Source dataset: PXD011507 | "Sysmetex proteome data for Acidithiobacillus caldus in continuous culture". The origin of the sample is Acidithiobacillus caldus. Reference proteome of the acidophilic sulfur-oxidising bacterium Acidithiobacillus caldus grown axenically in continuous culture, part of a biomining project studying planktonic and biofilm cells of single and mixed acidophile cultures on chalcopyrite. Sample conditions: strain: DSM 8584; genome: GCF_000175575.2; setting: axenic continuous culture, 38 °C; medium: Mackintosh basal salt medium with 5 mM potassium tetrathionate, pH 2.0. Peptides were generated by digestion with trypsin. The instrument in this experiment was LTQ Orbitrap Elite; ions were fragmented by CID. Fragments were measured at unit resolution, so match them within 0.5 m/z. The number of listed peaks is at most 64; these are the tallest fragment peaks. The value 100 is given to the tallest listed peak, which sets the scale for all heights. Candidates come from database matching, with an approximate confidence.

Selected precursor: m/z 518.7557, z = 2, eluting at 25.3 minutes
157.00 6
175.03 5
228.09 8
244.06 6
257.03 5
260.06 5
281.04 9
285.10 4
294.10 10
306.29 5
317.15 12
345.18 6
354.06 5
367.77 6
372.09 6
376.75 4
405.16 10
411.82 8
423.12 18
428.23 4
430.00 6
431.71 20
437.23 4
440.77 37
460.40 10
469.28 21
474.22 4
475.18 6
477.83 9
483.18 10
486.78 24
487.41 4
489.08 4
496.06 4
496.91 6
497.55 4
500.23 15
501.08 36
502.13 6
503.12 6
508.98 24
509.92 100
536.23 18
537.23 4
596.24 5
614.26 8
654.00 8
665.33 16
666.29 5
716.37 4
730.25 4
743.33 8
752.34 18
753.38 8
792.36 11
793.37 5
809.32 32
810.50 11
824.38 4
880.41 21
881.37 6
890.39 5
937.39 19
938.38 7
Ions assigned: [(294.10, "y2"), (423.12, "y3"), (536.23, "y4"), (665.33, "y5"), (752.34, "y6"), (376.75, "y6++"), (809.32, "y7"), (880.41, "y8"), (440.77, "y8++"), (937.39, "y9"), (469.28, "y9++"), (157.00, "b2"), (228.09, "b3"), (285.10, "b4"), (372.09, "b5"), (501.08, "b6"), (614.26, "b7"), (743.33, "b8"), (890.39, "b9"), (792.36, "y7-NH3"), (431.71, "y8-H2O++"), (460.40, "y9-H2O++"), (354.06, "b5-H2O"), (483.18, "b6-H2O"), (596.24, "b7-H2O"), (257.03, "a4"), (405.16, "y3-H2O or y7++"), (509.92, "p-H2O++"), (502.13, "b6 M+1"), (537.23, "y4 M+1"), (666.29, "y5 M+1"), (753.38, "y6 M+1"), (793.37, "y7-NH3 M+1"), (810.50, "y7 M+1"), (881.37, "y8 M+1"), (938.38, "y9 M+1")]
Sequence: VGAGSEIEM[Oxidation]K, probability 0.99
Modifications: oxidation on M9
Molecular formula: C42H73N11O17S
Monoisotopic mass: 1035.4907 Da
Precursor mass error: +6.0 ppm
Bonds covered: 9 of 9
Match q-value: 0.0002
Neutral mass: 1035.497 Da